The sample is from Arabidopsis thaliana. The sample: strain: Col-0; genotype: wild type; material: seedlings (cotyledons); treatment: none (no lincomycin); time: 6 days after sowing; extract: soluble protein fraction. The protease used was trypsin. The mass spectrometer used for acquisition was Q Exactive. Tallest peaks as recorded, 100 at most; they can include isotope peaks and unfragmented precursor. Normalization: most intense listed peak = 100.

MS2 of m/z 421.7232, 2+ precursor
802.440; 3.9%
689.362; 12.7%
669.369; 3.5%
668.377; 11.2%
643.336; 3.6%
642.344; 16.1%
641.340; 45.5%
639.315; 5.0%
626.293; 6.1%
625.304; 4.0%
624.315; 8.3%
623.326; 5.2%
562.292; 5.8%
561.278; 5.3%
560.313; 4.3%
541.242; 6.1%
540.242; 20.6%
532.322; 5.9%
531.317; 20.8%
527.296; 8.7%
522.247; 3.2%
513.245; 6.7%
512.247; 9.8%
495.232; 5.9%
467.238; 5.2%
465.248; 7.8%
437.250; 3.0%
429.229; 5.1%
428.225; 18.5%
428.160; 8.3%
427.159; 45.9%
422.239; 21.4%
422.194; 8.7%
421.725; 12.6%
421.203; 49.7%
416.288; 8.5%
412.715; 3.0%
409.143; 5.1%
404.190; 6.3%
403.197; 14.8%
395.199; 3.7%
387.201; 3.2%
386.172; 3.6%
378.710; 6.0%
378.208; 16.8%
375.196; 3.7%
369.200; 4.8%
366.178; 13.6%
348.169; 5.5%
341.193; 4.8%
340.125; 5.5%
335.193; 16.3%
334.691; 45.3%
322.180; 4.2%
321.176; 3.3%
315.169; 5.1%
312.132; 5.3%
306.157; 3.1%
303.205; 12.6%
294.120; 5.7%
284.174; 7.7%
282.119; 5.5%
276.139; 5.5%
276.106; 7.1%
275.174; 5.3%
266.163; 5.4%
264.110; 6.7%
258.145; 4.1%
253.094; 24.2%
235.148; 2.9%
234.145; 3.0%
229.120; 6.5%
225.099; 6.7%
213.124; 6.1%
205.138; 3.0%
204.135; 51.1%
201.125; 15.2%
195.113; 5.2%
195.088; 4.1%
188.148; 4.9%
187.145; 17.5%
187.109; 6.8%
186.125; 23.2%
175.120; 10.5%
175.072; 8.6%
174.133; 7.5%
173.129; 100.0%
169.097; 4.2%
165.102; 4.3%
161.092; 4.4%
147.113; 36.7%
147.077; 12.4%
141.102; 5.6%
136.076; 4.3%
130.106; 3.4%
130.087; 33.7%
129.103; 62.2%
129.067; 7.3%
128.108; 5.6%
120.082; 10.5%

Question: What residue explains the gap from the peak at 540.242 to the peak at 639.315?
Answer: Gap: 99.073 | Match: valine (V) | Residue mass: 99.068

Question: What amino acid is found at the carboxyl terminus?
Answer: Lysine [K].

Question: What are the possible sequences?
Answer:
* SSHDIVGK | 99%

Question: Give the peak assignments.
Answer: 147.113 -> y1 +K, 204.135 -> y2 +G, 303.205 -> y3 +V, 416.288 -> y4 +I, 531.317 -> y5 +D, 266.163 -> y5++, 668.377 -> y6 +H, 334.691 -> y6++, 378.208 -> y7++ +S, 175.072 -> b2 +SS, 312.132 -> b3 +H, 427.159 -> b4 +D, 540.242 -> b5 +I, 639.315 -> b6 +V, 129.103 -> y1-H2O, 130.087 -> y1-NH3, 186.125 -> y2-H2O, 187.109 -> y2-NH3, 369.200 -> y7-H2O++, 294.120 -> b3-H2O, 409.143 -> b4-H2O, 147.077 -> a2, 512.247 -> a5, 412.715 -> prec-H2O++, 421.725 -> prec++, 340.125 -> SHD internal, 366.178 -> HDI internal, 465.248 -> HDIV internal, 130.106 -> y1-H2O isotope, 205.138 -> y2 isotope, 335.193 -> y6++ isotope, 378.710 -> y7++ isotope, 428.160 -> b4 isotope, 532.322 -> y5 isotope, 541.242 -> b5 isotope

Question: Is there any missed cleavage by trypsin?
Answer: Missed sites: 0.

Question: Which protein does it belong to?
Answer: Argininosuccinate lyase, chloroplastic (At5g10920, Q9LEU8), residues 439 to 446; it is shared, with other genes numbering 2.

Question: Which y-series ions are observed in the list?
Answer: y1, y2, y3, y4, y5, y6 and y7.

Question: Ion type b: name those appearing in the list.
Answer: b2, b3, b4, b5 and b6.